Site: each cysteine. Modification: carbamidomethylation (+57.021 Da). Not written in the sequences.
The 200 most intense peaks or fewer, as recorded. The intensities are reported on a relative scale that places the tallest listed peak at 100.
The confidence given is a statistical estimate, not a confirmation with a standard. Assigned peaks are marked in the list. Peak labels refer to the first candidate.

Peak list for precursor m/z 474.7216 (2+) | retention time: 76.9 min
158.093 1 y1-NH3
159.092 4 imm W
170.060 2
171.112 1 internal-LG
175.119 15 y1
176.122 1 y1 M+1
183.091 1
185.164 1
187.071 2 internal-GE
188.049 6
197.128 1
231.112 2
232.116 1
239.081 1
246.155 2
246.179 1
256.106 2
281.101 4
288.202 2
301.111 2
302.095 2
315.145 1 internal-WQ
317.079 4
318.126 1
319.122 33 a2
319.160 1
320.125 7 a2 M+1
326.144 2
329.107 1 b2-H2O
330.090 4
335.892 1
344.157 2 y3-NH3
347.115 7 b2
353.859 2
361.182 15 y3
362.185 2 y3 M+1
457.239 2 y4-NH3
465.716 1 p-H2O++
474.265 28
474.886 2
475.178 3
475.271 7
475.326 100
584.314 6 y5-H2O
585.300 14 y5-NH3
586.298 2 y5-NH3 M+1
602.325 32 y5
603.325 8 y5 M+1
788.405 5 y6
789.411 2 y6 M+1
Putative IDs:
1. CWQLGER (prob. 0.98)
Elemental formula: C40H61N13O12S
Precursor error: +0.3 ppm
Matched intensity: 47%
Cleavages seen: 4 of 6
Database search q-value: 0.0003
Protein match: Phosphoribosylformylglycinamidine synthase (purL, Q9HXN2)
Species: Pseudomonas aeruginosa
Residues the ladder does not order: Q3-L4, G5-E6

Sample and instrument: Species: Pseudomonas aeruginosa PAO1. The sample: material: cells; medium: M9 minimal medium; time: 16 h (mid-log phase). Digestion was done with trypsin. Data acquired on Q Exactive.